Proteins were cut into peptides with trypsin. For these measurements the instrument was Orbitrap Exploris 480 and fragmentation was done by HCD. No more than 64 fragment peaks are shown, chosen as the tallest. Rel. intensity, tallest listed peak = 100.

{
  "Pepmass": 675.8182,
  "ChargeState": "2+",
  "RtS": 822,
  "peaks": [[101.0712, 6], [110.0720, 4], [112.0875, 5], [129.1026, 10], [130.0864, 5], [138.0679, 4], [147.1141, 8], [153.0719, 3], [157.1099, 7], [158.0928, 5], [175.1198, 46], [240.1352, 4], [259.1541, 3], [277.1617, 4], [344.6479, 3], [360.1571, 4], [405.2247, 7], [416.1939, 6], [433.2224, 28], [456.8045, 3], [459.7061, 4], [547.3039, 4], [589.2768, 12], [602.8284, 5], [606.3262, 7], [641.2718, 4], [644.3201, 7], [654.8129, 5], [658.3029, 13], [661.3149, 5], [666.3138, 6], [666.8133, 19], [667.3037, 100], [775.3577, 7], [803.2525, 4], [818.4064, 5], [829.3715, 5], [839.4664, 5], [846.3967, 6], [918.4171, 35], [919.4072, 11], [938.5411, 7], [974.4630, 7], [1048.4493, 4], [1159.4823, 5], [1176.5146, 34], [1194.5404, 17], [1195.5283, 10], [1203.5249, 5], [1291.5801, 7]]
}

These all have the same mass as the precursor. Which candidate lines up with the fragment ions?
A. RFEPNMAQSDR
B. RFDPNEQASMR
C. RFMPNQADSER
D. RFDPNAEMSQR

Option A, RFEPNMAQSDR. Tally of matched b and y ions: 10 for A, 3 for B, 3 for C and 4 for D.

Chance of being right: 0.99
What each peak is: 101.0712 (immonium Q) | 112.0875 (immonium R-NH3) | 157.1099 (y1-H2O) | 158.0928 (y1-NH3) | 175.1198 (y1) | 360.1571 (y3-NH3) | 405.2247 (a3) | 416.1939 (b3-NH3) | 433.2224 (b3) | 459.7061 (y8++) | 644.3201 (b5) | 666.8133 (prec-H2O++) | 667.3037 (prec-NH3++) | 775.3577 (b6) | 818.4064 (a7) | 829.3715 (b7-NH3) | 846.3967 (b7) | 918.4171 (y8) | 974.4630 (b8) | 1159.4823 (b10-NH3) | 1176.5146 (b10) | 1194.5404 (y10)